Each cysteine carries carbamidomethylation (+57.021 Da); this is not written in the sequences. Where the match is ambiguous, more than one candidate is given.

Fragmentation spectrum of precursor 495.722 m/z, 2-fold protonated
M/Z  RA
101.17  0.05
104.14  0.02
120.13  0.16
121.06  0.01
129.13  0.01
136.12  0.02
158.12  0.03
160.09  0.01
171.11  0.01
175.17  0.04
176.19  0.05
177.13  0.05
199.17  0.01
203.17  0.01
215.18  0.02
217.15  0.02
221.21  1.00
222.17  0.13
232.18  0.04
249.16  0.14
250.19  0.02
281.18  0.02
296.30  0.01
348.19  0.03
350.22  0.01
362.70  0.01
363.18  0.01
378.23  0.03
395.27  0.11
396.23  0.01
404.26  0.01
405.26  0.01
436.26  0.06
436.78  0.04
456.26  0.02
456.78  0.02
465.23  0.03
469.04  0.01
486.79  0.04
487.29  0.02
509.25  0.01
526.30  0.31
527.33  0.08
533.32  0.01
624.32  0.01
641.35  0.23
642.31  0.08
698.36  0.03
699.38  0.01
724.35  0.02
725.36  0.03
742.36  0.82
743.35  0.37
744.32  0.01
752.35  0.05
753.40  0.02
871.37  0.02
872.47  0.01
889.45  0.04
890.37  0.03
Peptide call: TFTDMYGR (0.99)
Modifications: none
Chemical formula: C43H63N11O14S
Monoisotopic mass: 989.4277 Da
Share of listed intensity explained: 81%
Bond coverage: 7 of 7
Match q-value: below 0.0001
From protein: 3-hydroxypropionate--CoA ligase [ADP-forming] (Nmar_1309, A9A2G6)
Taxon: Nitrosopumilus maritimus
Precursor neutral mass: 989.429 Da
Fragment ions:
- 175.17: y1
- 232.18: y2
- 395.27: y3
- 526.30: y4
- 641.35: y5
- 742.36: y6
- 889.45: y7
- 249.16: b2
- 465.23: b4
- 158.12: y1-NH3
- 215.18: y2-NH3
- 378.23: y3-NH3
- 724.35: y6-H2O
- 725.36: y6-NH3
- 436.26: y7-H2O 2+
- 221.21: a2
- 486.79: precursor-H2O 2+
- 120.13: imm F
- 396.23: y3 isotope
- 527.33: y4 isotope
- 642.31: y5 isotope
- 743.35: y6 isotope

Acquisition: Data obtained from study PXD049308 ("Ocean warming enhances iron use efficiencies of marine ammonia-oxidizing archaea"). Sample from Nitrosopumilus maritimus SCM1. The sample: strain: SCM1; material: whole cells; medium: trace metal clean medium with 1 mM ammonia. The proteins had been digested by trypsin. Note that the instrument was Orbitrap Fusion. Fragment masses are of low resolution, good to about 0.5 m/z.